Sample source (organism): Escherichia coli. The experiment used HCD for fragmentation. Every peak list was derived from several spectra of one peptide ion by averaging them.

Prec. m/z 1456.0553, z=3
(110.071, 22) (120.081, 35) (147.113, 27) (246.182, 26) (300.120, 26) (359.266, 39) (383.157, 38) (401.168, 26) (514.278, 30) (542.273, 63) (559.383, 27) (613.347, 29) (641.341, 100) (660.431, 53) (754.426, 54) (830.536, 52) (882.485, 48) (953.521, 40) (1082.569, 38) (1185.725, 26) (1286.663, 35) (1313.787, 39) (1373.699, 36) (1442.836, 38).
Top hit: IYQHVLQAEGFSPSDTVFFDDNADNIEGANQLGITSILVK - strong, 90%
Modified residues: none; Calculated monoisotopic mass: 4365.1441 Da; Share of listed intensity explained: 96%; Bonds covered: 17 of 39; From protein: Alpha-D-glucose 1-phosphate phosphatase YihX (yihX, P0A8Y3); Species: Escherichia coli; Order not fixed by the main ion series: I1-H4, G10-F11, P13-I26, G28-A29, N30-L32, G33-I34, S36-I37
Annotation:
(110.071, 22) [immonium H] (120.081, 35) [immonium F] (147.113, 27) [y1] (246.182, 26) [y2] (300.120, 26) [int PSD] (359.266, 39) [y3] (383.157, 38) [?] (401.168, 26) [int PSDT] (514.278, 30) [a4] (542.273, 63) [b4] (559.383, 27) [y5] (613.347, 29) [a5] (641.341, 100) [b5] (660.431, 53) [y6] (754.426, 54) [b6] (830.536, 52) [y8] (882.485, 48) [b7] (953.521, 40) [b8] (1082.569, 38) [b9] (1185.725, 26) [y11] (1286.663, 35) [b11] (1313.787, 39) [y13] (1373.699, 36) [b12] (1442.836, 38) [y14].